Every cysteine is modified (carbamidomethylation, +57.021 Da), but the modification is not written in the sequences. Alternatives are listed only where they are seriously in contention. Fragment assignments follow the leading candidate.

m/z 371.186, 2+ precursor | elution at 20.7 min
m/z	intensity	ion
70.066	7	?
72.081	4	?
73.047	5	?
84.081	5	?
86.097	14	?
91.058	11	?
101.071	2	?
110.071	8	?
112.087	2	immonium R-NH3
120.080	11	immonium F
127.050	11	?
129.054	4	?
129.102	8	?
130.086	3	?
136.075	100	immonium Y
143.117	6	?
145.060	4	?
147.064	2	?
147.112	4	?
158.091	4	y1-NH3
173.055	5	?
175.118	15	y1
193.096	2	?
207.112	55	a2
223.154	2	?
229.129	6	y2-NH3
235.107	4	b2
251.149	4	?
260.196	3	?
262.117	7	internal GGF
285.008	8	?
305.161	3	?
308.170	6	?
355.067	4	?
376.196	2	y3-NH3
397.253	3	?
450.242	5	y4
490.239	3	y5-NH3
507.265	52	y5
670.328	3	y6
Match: AYGGFAR - confident
Mods: none | Elemental formula: C34H48N10O9 | Calculated monoisotopic mass: 740.3606 Da | Share of listed intensity explained: 66% | Backbone bonds with an ion: 4 of 6 | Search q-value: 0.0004 | From protein: Heat shock protein, Hsp20 family (NITMOv2_2172, A0A0K2GCK4) | Taxon: Nitrospira moscoviensis

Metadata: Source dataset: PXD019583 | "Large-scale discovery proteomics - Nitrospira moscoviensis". The origin of the sample is Nitrospira moscoviensis. Soluble proteins: bead/sonication lysis, TCA precipitation, urea, DTT/IAM, trypsin, high pH RP fractionation (8 fractions). Membranes: French press, ultracentrifugation, DDM solubilisation, LysC/trypsin/chymotrypsin digests, Oasis HLB. Nano-LC DDA on Q Exactive Plus, duplicate injections. Proteolysis: trypsin.